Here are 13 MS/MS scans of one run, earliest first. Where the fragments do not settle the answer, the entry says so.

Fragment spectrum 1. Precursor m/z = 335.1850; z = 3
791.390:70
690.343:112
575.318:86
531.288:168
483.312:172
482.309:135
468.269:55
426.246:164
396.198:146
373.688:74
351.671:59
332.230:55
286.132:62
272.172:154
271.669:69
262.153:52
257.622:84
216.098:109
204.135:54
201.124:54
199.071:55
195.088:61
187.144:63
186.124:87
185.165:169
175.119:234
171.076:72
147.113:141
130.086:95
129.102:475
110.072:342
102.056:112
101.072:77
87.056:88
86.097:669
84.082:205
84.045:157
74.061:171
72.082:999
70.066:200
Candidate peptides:
1. VLTDNEK(+57.02)K	0.75
Fragment annotation: imm V (72.082), imm L/I (86.097), y(1)-H2O (129.102), imm K-NH3 (84.082), y(1)++ (74.061), a(2) (185.165), imm E-H2O (84.045), y(6)++ (396.198), y(1) (147.113), y(5) (690.343), imm E (102.056), y(1)-NH3 (130.086), imm N (87.056), y(4) (575.318), y(6) (791.390), y(2) (332.230)

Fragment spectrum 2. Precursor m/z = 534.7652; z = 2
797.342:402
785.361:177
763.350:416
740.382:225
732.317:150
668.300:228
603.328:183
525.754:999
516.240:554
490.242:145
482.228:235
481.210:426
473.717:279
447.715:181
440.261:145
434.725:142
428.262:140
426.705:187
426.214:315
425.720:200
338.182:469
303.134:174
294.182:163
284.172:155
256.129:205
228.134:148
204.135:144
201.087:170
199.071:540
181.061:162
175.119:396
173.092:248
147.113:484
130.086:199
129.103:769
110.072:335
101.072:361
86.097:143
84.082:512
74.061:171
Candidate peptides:
1. AEQHYGVHK	0.99
Modified residues: none
Calculated monoisotopic mass: 1067.5148 Da
Fragment annotation: y(1)-H2O (129.103), imm K-NH3 (84.082), y(1) (147.113), imm Q (101.072), imm H (110.072), y(7)-NH3++ (426.214), a(2) (173.092), y(6) (740.382), y(1)-NH3 (130.086), y(5) (603.328), b(7) (785.361), b(2) (201.087), y(2) (284.172), y(4) (440.261), y(8)-H2O++ (490.242), y(7)++ (434.725)

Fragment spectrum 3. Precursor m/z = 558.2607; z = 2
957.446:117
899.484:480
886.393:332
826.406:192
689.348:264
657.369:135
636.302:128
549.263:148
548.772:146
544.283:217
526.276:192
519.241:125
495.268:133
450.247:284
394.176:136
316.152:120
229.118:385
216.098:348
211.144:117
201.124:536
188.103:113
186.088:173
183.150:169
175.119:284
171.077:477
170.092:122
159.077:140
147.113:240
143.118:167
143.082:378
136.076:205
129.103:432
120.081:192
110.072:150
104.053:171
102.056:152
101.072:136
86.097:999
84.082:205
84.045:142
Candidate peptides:
1. VESYLESC(+57.02)K as its M+1 isotope	0.95
Modified residues: carbamidomethylation on C8
Calculated monoisotopic mass: 1113.5012 Da
Fragment annotation: imm L/I (86.097), a(2) (201.124), y(1)-H2O (129.103), b(2) (229.118), y(7) (886.393), y(1) (147.113), imm K-NH3 (84.082), imm Y (136.076), imm E (102.056), imm E-H2O (84.045), y(3) (394.176), y(5) (636.302), b(3) (316.152)

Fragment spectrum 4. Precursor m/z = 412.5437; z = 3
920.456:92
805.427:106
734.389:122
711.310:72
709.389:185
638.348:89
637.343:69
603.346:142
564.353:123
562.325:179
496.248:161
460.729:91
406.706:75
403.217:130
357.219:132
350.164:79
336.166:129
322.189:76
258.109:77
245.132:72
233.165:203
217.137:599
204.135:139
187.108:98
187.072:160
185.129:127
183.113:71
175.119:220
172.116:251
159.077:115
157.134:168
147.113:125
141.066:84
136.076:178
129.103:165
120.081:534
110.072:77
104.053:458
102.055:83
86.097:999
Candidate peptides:
1. MIADAMDK(+57.02)VGK	0.60
2. MIADAMD(+57.02)KVGK	0.15
The fragments leave the site open.
Fragment annotation (first sequence): imm L/I (86.097), a(2) (217.137), imm M (104.053), int(IA-CO) (157.134), y(1)-H2O (129.103), y(9)++ (496.248), int(AD) (187.072), y(5) (603.346), y(2) (204.135), y(7)++ (403.217), int(IA) (185.129), y(1) (147.113), y(6) (734.389), int(AD-CO) (159.077), y(7) (805.427), y(2)-NH3 (187.108), y(8) (920.456), y(8)++ (460.729), int(ADA) (258.109), b(2) (245.132)

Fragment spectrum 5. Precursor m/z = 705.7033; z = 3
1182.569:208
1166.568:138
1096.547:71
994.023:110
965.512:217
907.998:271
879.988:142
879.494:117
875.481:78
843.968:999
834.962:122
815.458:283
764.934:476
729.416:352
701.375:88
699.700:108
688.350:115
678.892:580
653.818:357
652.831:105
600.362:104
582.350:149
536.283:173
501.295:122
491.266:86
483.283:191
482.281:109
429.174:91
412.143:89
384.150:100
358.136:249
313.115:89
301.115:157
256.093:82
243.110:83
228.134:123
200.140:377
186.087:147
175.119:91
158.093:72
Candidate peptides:
1. (+57.02)-AGDGAGTATPPVARPTPPTAPR	0.35
Fragment annotation: y(17)++ (843.968), y(13)++ (678.892), y(15)++ (764.934), y(14)++ (729.416), y(16)++ (815.458), y(19)++ (907.998), b(4) (358.136), y(20)++ (965.512), b(3) (301.115), b(2) (186.087), y(18)++ isotope (879.988), y(17)-H2O++ (834.962), y(18)++ (879.494), y(21)++ (994.023), prec-H2O+++ (699.700), b(5) (429.174), y(1) (175.119), a(2) (158.093)

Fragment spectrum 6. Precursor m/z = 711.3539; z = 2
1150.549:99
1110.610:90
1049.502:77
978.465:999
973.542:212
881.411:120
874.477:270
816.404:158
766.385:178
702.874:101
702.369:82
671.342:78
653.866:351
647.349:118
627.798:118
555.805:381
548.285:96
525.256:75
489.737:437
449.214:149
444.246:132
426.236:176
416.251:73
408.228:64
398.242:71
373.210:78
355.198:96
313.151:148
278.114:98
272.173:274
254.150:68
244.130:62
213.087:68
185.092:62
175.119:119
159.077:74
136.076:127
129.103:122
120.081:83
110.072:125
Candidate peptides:
1. DRDRAASFGAEAR	0.25
2. YNLSGDGWQRPK as its M+1 isotope	0.10
The fragments do not clearly separate these candidates.
Fragment annotation (first sequence): y(1) (175.119), y(11) (1150.549), imm F (120.081), b(4)-H2O (525.256)

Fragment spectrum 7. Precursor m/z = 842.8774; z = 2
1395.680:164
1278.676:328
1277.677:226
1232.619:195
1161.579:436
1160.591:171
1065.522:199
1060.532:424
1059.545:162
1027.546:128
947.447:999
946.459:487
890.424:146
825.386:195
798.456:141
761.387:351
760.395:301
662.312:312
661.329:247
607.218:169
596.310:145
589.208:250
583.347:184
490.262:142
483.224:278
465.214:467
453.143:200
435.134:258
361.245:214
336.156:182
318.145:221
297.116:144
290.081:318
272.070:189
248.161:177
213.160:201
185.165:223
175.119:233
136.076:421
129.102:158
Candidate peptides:
1. EC(+57.02)YATLGEVGN(+0.98)SEVR	0.95
Modified residues: carbamidomethylation on C2 and deamidation on N11
Calculated monoisotopic mass: 1683.7410 Da
Fragment annotation: y(9) (947.447), y(11) (1161.579), y(10) (1060.532), imm Y (136.076), y(7) (761.387), b(2) (290.081), y(6) (662.312), b(3)-H2O (435.134), y(1) (175.119), int(YAT-H2O) (318.145), b(3) (453.143), y(12) (1232.619), b(2)-H2O (272.070), int(YAT) (336.156), b(5)-H2O (607.218), y(13) (1395.680), y(8) (890.424), y(4) (490.262)

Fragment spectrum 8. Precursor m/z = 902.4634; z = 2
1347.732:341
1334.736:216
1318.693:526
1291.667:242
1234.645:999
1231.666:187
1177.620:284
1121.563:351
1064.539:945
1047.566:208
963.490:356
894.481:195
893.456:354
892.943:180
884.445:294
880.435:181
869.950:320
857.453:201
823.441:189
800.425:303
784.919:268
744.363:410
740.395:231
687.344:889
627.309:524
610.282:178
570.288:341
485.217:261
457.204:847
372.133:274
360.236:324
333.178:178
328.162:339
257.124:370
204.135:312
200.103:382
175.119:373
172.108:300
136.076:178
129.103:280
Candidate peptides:
1. (+57.02)-AAGAELGITYLPDDKGR	0.70
Fragment annotation: y(11) (1234.645), y(9) (1064.539), y(6) (687.344), b(5) (457.204), b(7) (627.309), b(2) (200.103), y(1) (175.119), b(3) (257.124), y(8) (963.490), prec-H2O++ (893.456), y(12) (1347.732), b(6) (570.288), b(4) (328.162), y(3) (360.236), y(7) (800.425), a(2) (172.108), y(10) (1177.620), b(8) (740.395), imm Y (136.076)

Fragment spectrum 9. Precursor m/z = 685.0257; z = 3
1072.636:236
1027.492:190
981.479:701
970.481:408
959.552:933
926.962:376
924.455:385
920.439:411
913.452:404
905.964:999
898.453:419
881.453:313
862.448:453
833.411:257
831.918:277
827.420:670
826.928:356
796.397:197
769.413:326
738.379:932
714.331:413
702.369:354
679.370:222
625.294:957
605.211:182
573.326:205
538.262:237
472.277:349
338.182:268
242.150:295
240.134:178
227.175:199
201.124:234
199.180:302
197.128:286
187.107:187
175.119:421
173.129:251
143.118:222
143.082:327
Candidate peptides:
1. ILYAM(+15.99)QELGLTPDRPYR as its M+1 isotope	0.85
Modified residues: oxidation on M5
Calculated monoisotopic mass: 2051.0510 Da
Fragment annotation: y(1) (175.119), y(15)++ (913.452), y(15)-CH4SO++ (881.453), a(2) (199.180), y(14)++ (831.918), y(2) (338.182), y(4)-H2O (573.326), b(2) (227.175), y(13)++ (796.397)

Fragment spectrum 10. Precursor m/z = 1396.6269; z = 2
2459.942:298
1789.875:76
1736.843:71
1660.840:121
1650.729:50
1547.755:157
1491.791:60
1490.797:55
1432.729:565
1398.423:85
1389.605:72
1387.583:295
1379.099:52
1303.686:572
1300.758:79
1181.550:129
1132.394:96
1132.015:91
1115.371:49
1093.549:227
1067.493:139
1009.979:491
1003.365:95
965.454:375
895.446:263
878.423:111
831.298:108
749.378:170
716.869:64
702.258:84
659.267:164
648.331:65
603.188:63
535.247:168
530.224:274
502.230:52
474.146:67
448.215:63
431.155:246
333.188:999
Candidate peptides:
1. FN(-17.03)GEVEDNDELDEPIKSETLSDGTR	0.70
Fragment annotation: y(3) (333.188), y(12) (1303.686), y(13) (1432.729), y(18)++ (1009.979), y(9) (965.454), b(5) (530.224), y(16)++ (895.446), b(4) (431.155), y(10) (1093.549), y(7) (749.378), y(5) (535.247), b(6) (659.267), y(14) (1547.755), y(19)++ (1067.493), y(21)++ (1181.550), y(15) (1660.840), y(8) (878.423), b(9) (1003.365), y(20)++ (1132.015), y(16) (1789.875), int(EDND) (474.146), y(6) (648.331), y(13)++ (716.869), y(4) (448.215), a(5) (502.230), b(10)-NH3 (1115.371)

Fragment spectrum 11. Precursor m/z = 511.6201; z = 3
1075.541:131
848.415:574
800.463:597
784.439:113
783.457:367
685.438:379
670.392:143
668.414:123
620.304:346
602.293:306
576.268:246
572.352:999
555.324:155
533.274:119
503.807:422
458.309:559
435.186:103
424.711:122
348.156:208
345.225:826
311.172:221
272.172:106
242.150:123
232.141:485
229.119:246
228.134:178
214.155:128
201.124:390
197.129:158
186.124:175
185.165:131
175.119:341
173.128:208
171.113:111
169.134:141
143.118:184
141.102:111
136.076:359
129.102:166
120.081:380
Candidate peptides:
1. (+57.02)-KSPYSIDLNLLGR	0.45
2. K(+57.02)SPYSIDLNLLGR	0.40
The fragments leave the site open.
Fragment annotation (first sequence): y(5) (572.352), y(3) (345.225), y(7) (800.463), b(7) (848.415), y(4) (458.309), y(2) (232.141), int(SI) (201.124), y(6) (685.438), imm Y (136.076), b(5) (620.304), y(1) (175.119), b(5)-H2O (602.293), int(PYSID) (576.268), int(ID) (229.119), int(SI-CO) (173.128), int(SPY) (348.156), int(LG-CO) (143.118), int(LN) (228.134), b(1) (186.124), y(5)-NH3 (555.324), b(9) (1075.541), y(6)-NH3 (668.414), b(7)++ (424.711), b(4) (533.274), int(LG) (171.113), int(SPYS) (435.186)

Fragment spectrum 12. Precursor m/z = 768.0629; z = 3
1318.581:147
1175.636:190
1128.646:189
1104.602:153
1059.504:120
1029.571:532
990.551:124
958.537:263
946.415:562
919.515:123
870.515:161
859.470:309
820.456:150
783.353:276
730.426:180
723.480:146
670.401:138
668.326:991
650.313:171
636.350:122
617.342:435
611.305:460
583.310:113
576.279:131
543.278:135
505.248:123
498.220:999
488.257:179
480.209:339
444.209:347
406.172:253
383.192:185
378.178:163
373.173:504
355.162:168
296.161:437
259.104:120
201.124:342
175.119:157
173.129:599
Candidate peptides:
1. SILKPALM(+15.99)LGDSLYDYEAASK as its M+1 isotope	0.90
Modified residues: oxidation on M8
Calculated monoisotopic mass: 2300.1610 Da
Fragment annotation: y(6) (668.326), a(2) (173.129), y(8) (946.415), int(LGDS) (373.173), b(2) (201.124), y(7) (783.353), y(6)-H2O (650.313), b(8) (870.515), y(12) (1318.581), b(7) (723.480), y(9) (1059.504)

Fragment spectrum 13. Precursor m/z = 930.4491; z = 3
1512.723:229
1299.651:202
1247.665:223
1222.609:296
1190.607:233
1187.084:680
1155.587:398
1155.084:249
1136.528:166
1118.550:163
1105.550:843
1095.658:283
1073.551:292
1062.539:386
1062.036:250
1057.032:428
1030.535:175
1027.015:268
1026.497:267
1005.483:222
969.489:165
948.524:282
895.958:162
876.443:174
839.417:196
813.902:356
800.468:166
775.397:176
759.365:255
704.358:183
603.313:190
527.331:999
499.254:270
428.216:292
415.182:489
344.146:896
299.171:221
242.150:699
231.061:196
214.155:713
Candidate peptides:
1. DDLAYSANFLYM(+15.99)LTEREPDPLAAR as its M+2 isotope	0.85
Modified residues: oxidation on M12
Calculated monoisotopic mass: 2786.3221 Da
Fragment annotation: y(5) (527.331), b(3) (344.146), y(19)++ (1105.550), y(20)++ (1187.084), b(4) (415.182), y(20)-CH4SO++ isotope (1155.587), y(18)++ isotope (1062.539), y(21)++ (1222.609), y(19)-CH4SO++ (1073.551), y(18)++ (1062.036), y(20)-CH4SO++ (1155.084), y(21)-CH4SO++ (1190.607), y(14)++ (839.417), b(2) (231.061), y(16)++ (969.489), y(15)++ (895.958)

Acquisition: Recorded for this sample: organism: Synechococcus; treatment: cyanophage infection. Digestion of the proteins employed trypsin. Precursors were fragmented using HCD; instrument: Q Exactive.